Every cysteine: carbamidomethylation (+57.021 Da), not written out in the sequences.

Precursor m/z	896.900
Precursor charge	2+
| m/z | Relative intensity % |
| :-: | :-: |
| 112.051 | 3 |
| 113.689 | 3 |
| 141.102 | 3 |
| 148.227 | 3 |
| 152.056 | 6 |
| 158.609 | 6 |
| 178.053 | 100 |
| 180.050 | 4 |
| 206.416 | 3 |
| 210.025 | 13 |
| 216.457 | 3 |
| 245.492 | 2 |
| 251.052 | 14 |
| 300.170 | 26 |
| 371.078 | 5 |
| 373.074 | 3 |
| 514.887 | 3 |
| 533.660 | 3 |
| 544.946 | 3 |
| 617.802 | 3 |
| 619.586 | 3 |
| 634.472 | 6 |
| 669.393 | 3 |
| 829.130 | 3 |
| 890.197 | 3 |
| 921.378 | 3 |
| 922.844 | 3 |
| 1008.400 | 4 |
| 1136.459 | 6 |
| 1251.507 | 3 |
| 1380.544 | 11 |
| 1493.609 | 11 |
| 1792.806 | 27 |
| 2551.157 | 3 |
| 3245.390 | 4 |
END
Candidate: IWIEDQSTNCGENAR [0.90]
Monoisotopic mass: 1791.7846 Da
Cleavages seen: 6 of 14
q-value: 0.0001
Protein match: Protein YdcF (ydcF, P34209)
Location: 117-131
Taxon: Escherichia coli
Stretches of unproven order: I1-W2, T8-R15
Labelled peaks:
  921.378 y8
  1008.400 y9 +S
  1136.459 y10 +Q
  1251.507 y11 +D
  1380.544 y12 +E
  1493.609 y13 +I
  300.170 b2 +IW

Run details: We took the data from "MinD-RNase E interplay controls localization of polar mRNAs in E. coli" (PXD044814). Species: Escherichia coli. Conditions of this sample: strain: chi1488 (minicell-producing); material: minicells (cell poles); extract: anti-GFP pull-down of MS2-GFP-bound RNA, on-bead tryptic digest. Protein cleavage by trypsin. Analysis was carried out on Q Exactive Plus. Note that fragments of known charge are reported as if singly charged.